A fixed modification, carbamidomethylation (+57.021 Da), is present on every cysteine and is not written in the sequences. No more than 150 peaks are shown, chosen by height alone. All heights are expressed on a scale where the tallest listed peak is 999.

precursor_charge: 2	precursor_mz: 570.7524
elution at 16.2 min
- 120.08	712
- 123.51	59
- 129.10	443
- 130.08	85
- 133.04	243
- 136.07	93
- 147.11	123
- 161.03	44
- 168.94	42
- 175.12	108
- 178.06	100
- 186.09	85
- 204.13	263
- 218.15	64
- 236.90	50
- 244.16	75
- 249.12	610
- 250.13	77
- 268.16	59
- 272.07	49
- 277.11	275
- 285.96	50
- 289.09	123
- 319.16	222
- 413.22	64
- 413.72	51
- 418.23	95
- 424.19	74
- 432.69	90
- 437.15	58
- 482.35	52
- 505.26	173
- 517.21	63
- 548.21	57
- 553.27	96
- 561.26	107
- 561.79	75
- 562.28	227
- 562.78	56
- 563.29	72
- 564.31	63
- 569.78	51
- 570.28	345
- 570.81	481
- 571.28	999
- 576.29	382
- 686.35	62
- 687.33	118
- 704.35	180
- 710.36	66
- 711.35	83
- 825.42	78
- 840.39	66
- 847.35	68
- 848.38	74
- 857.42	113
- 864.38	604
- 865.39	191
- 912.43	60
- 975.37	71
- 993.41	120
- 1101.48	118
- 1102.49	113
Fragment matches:
immonium F: 120.08
a2: 249.12
y8: 864.38
y1-H2O: 129.10
y6: 576.29
b2: 277.11
y2: 204.13
immonium C(cam): 133.04
y3: 319.16
y8 13C: 865.39
y7: 704.35
y5: 505.26
y1: 147.11
internal-CQ: 289.09
y9: 993.41
y7-NH3: 687.33
y4: 418.23
y8++: 432.69
y1-NH3: 130.08
a2 13C: 250.13
y8-NH3++: 424.19
y8-NH3: 847.35
y7-H2O: 686.35
b3: 437.15
Peptide: FECQASVDGK
Chance of being right: 0.99
PTMs: only the fixed ones
Chemical formula: C47H73N13O18S
Theoretical neutral mass: 1139.4917 Da
Precursor neutral mass: 1139.490 Da
Residues whose order the peaks leave open: none

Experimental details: The enzyme used for digestion was trypsin. The spectra come from Orbitrap Exploris 480, and fragmentation was by HCD.